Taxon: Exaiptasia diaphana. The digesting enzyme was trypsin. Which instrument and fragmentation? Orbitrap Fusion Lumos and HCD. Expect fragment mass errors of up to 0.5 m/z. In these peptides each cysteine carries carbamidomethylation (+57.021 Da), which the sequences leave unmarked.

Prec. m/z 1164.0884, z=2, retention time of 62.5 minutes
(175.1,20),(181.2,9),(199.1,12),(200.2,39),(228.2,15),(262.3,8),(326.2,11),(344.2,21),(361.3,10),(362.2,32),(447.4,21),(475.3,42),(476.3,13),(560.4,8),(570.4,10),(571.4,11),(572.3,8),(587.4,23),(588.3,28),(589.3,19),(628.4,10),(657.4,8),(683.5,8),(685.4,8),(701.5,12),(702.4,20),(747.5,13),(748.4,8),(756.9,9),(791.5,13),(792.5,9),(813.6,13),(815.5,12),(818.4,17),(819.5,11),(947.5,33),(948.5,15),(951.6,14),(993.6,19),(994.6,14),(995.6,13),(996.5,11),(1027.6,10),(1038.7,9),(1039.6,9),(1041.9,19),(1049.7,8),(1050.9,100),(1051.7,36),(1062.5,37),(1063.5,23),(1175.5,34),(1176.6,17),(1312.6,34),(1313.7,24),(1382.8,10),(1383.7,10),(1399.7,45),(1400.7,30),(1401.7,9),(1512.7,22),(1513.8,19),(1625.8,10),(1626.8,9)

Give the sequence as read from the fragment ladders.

The precursor is at m/z 1164.0884, its charge is 2+, and its neutral mass is 2326.162 Da.

y ions: C-terminus first, starting mass water plus a proton (19.018):
y1 175.1: +156.1 = R
y2 262.3: +87.2 = S
y3 361.3: +99.0 = V
y5 587.4: +226.1 = a gap that could be E + P, or L/I + L/I
y6 747.5: +160.1 = C(+57.02)
y7 818.4: +70.9 = A
y8 947.5: +129.1 = E
y9 1062.5: +115.0 = D
y10 1175.5: +113.0 = L/I
y11 1312.6: +137.1 = H
y12 1399.7: +87.1 = S
y13 1512.7: +113.0 = L/I
y14 1625.8: +113.1 = L/I
Gap from the last y ion to MH+: 701.4 = an open gap

b series, read from the N-terminus, starting from a proton (1.007):
b2 228.2: +227.2 = a gap that could be A + R, or K/Q + V, or L/I + N
b ion 589.3: +361.1 = an open gap
b ion 702.4: +113.1 = L/I
b ion 815.5: +113.1 = L/I

These steps get as far as [227.2 Da][361.1 Da]LLLSHLDEAC[226.1 Da]VSR, leaving the gaps open. Any L could be I.

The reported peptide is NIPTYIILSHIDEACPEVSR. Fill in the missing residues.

NI accounts for the 227.2 gap (calc. 227.127).
PTY accounts for the 361.1 gap (calc. 361.164).
PE accounts for the 226.1 gap (calc. 226.095).
Its calculated mass is 2326.163 Da, and the precursor gives 2326.162.

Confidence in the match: firm
Fragment ions: {"1050.9": "y18^2", "1399.7": "y12", "200.2": "a2", "1062.5": "y9", "1312.6": "y11", "1175.5": "y10", "947.5": "y8", "1400.7": "y12 M+1", "588.3": "y10^2", "1313.7": "y11 M+1", "587.4": "y5", "1063.5": "y9 M+1", "1512.7": "y13", "344.2": "y3-17", "702.4": "b6", "175.1": "y1", "1513.8": "y13 M+1", "589.3": "b5", "1176.6": "y10 M+1", "818.4": "y7", "228.2": "b2", "948.5": "y8 M+1", "951.6": "y16^2", "813.6": "y14^2", "747.5": "y6", "815.5": "b7", "571.4": "b5-18", "819.5": "y7 M+1", "570.4": "y5-17", "361.3": "y3", "1625.8": "y14", "1626.8": "y14 M+1", "756.9": "y13^2", "262.3": "y2", "748.4": "y6 M+1", "685.4": "b6-17"}